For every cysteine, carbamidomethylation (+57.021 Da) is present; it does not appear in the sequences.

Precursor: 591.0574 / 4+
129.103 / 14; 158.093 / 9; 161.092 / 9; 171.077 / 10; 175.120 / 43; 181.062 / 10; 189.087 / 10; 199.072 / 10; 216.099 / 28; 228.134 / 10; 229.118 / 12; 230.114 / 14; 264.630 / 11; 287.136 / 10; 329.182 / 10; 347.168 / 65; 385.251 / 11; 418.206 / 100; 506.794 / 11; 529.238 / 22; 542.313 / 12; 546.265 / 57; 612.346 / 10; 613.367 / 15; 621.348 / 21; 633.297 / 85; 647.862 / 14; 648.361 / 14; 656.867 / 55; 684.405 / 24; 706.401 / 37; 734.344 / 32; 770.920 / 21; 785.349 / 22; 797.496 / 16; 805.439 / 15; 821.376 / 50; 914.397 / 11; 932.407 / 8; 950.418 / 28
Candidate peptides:
1. KKAEGVALTNATGAVESTSQAGDR (high)
PTMs: none
Chemical formula: C96H165N31O38
Theoretical neutral mass: 2360.1932 Da
Explained intensity: 94%
Cleavages seen: 16 of 23
Source protein: Protein kinase C and casein kinase substrate in neurons protein 1 (PACSIN1, Q9BY11)
Taxon: Homo sapiens
Precursor neutral mass: 2360.200 Da
Order not fixed by the main ion series: A3-V6, T9-N10, T12-G13, G22-D23
Fragment ions: 175.120 y1+ +R, 347.168 y3+ +GD, 418.206 y4+ +A, 546.265 y5+ +Q, 633.297 y6+ +S, 734.344 y7+ +T, 821.376 y8+ +S, 950.418 y9+ +E, 129.103 b2++ +KK, 613.367 b6+, 684.405 b7+ +A, 797.496 b8+ +L, 506.794 b10++ +TN, 542.313 b11++ +A, 621.348 b13++ +TG, 656.867 b14++ +A, 706.401 b15++ +V, 770.920 b16++ +E, 158.093 y1-NH3+, 529.238 y5-NH3+, 264.630 y5-H2O++, 932.407 y9-H2O+, 612.346 b13-H2O++, 647.862 b14-H2O++, 805.439 b17-H2O++, 161.092 int ST-CO, 171.077 int ST-H2O, 189.087 int ST, 216.099 int TN, 228.134 int GVA, 229.118 int VE, 230.114 int ATG, 287.136 int TNA, 329.182 int KAE, 648.361 b14-H2O++ iso1

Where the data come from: The sample was taken from Homo sapiens. The fragmentation method was HCD.